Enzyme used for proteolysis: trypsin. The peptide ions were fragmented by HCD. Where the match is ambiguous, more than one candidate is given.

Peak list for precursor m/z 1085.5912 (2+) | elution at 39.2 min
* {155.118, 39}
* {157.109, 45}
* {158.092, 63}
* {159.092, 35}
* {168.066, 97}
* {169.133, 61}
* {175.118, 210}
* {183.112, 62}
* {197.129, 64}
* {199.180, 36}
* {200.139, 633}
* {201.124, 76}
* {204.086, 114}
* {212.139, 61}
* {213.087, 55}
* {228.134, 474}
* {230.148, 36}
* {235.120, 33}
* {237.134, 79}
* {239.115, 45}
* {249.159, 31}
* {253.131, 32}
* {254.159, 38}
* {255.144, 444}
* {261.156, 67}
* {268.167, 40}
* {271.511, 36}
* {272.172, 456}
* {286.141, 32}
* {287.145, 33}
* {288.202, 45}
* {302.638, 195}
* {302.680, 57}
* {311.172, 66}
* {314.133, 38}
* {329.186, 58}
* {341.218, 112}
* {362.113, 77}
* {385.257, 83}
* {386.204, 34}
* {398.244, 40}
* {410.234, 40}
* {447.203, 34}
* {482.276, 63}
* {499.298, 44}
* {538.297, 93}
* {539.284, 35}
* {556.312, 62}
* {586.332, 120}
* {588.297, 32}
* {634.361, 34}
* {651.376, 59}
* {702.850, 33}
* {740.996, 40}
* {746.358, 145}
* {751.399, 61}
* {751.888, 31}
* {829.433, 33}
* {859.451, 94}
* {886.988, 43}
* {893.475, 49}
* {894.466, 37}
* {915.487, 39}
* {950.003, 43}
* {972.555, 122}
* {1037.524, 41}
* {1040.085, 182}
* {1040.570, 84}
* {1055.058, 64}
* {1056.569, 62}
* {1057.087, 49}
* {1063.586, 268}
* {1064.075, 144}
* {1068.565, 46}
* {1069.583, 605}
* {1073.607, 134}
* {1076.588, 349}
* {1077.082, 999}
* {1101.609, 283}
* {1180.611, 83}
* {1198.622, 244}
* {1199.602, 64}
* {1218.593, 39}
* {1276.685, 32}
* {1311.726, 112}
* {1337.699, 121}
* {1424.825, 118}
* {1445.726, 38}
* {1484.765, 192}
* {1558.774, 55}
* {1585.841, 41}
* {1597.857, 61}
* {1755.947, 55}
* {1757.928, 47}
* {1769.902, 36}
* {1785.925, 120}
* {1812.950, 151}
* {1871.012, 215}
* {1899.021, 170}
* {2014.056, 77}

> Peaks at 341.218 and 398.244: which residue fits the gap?
The gap equals 57.026 and corresponds to glycine (G), which has a residue mass of 57.021.

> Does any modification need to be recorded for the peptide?
Yes (carbamidomethylation on C14).

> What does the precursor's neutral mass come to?
Taking the proton mass 1.00728 off the m/z and then multiplying by 2 gives 2169.168 Da.

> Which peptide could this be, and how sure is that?
NIIGGTIFREPIIC[Carbamidomethyl]SNIPR
P(correct): 99%

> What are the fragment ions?
p-NH3²⁺ (1077.082); a2 (200.139); y9 (1069.583); b2 (228.134); y2 (272.172); y2-NH3 (255.144); p-H2O²⁺ (1076.588); b10 (1101.609); y10 (1198.622); a17 (1871.012); y1 (175.118); y12-NH3 (1484.765); b17 (1899.021); y16-NH3 (1812.950); y6 (746.358); a10 (1073.607); b9 (972.555); y11-NH3 (1337.699); b16 (1785.925); y5 (586.332); b13 (1424.825); b12 (1311.726); b3 (341.218); y7 (859.451); b6-H2O (538.297); y3 (385.257); y10-H2O (1180.611); int(C[Carbamidomethyl]SN) (362.113); y1-NH3 (158.092); y4-NH3 (482.276); b6 (556.312); y12²⁺ (751.399); y13-NH3 (1597.857); b7-H2O (651.376); y15-NH3 (1755.947); b16²⁺ (893.475); a16 (1757.928); y1-H2O (157.109); y4 (499.298); y15²⁺ (886.988); b17²⁺ (950.003); b4 (398.244); y16²⁺ (915.487); y2-H2O (254.159); b6-NH3 (539.284)

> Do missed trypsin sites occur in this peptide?
Uncut after R9; total 1.

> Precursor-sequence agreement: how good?
The calculated m/z is 1085.5937, so the error is -2.3 ppm.